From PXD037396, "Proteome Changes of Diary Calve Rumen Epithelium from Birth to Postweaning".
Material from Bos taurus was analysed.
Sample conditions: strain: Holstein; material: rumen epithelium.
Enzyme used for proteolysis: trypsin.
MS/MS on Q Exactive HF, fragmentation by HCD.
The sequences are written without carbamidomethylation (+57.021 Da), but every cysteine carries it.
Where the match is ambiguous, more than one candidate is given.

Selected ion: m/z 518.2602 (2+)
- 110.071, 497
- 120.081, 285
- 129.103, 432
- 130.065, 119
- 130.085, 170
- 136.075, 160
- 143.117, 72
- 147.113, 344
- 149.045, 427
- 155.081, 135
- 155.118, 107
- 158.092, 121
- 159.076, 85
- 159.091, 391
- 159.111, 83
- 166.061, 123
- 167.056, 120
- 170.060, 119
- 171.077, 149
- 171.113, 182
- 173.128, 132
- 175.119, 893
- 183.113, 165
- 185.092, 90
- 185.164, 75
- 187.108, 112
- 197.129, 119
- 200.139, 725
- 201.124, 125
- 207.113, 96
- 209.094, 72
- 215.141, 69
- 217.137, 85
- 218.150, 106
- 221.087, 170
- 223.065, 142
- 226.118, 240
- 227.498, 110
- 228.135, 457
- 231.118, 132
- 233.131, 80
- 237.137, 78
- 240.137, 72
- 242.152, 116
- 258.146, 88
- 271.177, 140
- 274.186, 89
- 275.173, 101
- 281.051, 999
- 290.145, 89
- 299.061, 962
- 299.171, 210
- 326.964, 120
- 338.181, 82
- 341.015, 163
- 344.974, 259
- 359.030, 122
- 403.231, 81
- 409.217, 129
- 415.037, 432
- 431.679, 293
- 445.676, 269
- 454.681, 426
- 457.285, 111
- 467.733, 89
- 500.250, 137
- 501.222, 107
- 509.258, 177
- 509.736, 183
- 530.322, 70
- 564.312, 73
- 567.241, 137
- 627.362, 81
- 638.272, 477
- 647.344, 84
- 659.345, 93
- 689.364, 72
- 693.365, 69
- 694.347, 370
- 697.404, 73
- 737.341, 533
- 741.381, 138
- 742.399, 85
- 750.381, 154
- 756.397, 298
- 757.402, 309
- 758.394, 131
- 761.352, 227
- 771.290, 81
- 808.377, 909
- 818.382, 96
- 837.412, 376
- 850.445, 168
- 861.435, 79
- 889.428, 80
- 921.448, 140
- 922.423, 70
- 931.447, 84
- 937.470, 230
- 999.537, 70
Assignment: NLAVAMCTR
Estimated confidence: 0.99
Elemental formula: C41H74N14O13S2
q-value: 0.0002
Annotated peaks: 175.119 y1; 567.241 y4; 638.272 y5; 737.341 y6; 808.377 y7; 228.135 b2; 299.171 b3; 158.092 y1-NH3; 200.139 a2; 271.177 a3; 509.258 precursor-H2O^2+; 509.736 precursor-NH3^2+